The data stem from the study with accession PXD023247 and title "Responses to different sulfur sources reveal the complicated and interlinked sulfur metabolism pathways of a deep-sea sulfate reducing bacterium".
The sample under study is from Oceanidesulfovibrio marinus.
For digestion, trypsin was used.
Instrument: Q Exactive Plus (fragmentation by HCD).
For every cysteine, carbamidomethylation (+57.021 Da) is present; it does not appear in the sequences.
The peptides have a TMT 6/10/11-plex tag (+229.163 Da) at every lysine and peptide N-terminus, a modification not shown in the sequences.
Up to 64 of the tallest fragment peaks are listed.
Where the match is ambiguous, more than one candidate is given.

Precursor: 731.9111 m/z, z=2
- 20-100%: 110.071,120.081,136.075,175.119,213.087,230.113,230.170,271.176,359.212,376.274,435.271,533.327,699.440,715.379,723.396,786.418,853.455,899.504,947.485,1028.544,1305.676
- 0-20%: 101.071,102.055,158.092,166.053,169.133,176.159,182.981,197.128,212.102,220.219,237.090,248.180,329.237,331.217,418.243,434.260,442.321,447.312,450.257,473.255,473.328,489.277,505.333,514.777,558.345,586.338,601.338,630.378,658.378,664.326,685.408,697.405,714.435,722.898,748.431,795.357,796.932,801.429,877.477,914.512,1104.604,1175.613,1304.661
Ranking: {"ENIEAIEFLR": 0.99}
Calculated monoisotopic mass: 1461.8030 Da
Share of listed intensity explained: 48%
Observed mass: 1461.808 Da
Order not shown by the fragments: none
What each peak is: 102.055 imm E | 120.081 imm F | 158.092 y1-NH3 | 175.119 y1 | 230.170 tag ion | 271.176 y2-NH3 | 331.217 a1 | 359.212 b1 | 418.243 y3-NH3 | 435.271 y3 | 473.255 b2 | 558.345 a3 | 586.338 b3 | 715.379 b4 | 722.898 prec-H2O 2+ | 723.396 prec-NH3 2+ | 748.431 y6 | 786.418 b5 | 877.477 y7 | 899.504 b6 | 1028.544 b7 | 1104.604 y9 | 1175.613 b8